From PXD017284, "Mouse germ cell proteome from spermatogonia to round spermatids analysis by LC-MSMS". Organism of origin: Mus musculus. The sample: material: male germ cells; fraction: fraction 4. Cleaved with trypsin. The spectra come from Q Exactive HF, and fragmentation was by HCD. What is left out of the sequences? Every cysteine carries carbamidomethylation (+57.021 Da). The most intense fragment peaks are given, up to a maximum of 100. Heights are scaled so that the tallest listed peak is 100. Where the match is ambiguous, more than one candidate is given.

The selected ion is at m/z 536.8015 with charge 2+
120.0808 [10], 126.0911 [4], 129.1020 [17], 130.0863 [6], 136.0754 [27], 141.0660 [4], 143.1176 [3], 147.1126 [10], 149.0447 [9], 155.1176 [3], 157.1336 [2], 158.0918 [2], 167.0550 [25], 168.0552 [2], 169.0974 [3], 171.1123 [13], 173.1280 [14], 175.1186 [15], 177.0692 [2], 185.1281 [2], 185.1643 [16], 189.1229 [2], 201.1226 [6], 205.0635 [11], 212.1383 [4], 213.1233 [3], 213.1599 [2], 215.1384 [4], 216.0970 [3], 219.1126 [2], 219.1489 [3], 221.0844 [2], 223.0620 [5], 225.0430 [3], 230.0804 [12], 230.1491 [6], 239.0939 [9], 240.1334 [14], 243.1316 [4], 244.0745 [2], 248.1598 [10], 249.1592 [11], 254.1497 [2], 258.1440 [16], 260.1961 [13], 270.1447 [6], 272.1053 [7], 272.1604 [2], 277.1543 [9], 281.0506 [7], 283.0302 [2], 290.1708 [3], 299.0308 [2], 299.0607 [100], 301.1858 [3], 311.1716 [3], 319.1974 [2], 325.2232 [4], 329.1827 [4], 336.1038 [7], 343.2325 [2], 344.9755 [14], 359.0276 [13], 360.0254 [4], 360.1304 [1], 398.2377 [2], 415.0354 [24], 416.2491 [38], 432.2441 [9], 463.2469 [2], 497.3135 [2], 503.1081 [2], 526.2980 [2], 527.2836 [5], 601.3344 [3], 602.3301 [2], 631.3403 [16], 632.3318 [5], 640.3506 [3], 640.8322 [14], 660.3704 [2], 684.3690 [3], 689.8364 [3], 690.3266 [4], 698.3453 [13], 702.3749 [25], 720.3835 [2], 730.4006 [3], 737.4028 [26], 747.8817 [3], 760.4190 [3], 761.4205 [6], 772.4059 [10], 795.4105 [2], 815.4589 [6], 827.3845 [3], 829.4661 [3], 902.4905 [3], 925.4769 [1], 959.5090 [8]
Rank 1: LGSLASQPATK, 99%
Modifications: none
Theoretical neutral mass: 1071.5924 Da
Matched intensity: 28%
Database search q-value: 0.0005
From protein: Acetyl-CoA acetyltransferase, mitochondrial (Acat1, Q8QZT1)
Species: Mus musculus
Measured neutral mass: 1071.588 Da
Peptide ends: one end was not made by the enzyme
Peaks accounted for: 129.1020 -> y1-H2O; 130.0863 -> y1-NH3; 143.1176 -> a2; 147.1126 -> y1; 171.1123 -> b2; 230.1491 -> a3; 240.1334 -> b3-H2O; 248.1598 -> y2; 254.1497 -> SLA-H2O internal; 258.1440 -> b3; 270.1447 -> PAT internal; 272.1604 -> SLA internal; 301.1858 -> y3-H2O; 319.1974 -> y3; 329.1827 -> GSLA internal; 398.2377 -> y4-H2O; 416.2491 -> y4; 526.2980 -> y5-H2O; 527.2836 -> y5-NH3; 631.3403 -> y6; 684.3690 -> y7-H2O; 702.3749 -> y7; 815.4589 -> y8; 902.4905 -> y9; 959.5090 -> y10